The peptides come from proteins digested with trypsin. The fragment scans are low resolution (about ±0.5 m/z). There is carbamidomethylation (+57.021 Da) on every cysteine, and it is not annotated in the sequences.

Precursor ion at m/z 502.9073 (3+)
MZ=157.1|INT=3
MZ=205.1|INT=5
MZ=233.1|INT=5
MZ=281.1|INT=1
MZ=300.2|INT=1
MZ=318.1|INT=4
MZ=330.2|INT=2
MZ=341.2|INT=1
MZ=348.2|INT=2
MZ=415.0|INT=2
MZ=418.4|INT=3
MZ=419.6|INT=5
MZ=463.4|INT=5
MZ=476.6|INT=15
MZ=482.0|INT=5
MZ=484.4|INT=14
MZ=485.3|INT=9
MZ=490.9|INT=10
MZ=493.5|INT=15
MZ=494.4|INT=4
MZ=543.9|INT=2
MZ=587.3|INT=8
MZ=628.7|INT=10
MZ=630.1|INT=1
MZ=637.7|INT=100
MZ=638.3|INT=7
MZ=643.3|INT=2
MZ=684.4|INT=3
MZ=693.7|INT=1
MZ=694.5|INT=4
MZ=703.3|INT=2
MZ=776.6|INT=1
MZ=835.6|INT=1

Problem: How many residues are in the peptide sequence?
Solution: Its length is 13 residues.

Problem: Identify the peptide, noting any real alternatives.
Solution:
- TMTSDK[Label:13C(6)15N(2)]PEDNQPK[Label:13C(6)15N(2)], almost certain, 99%

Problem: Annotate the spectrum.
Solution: 637.7 y11++, 628.7 b11++ or y11-H2O++, 587.3 y10++, 205.1 a2, 233.1 b2, 694.5 y12-H2O++, 418.4 y7++, 703.3 y12++

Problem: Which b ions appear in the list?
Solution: b2.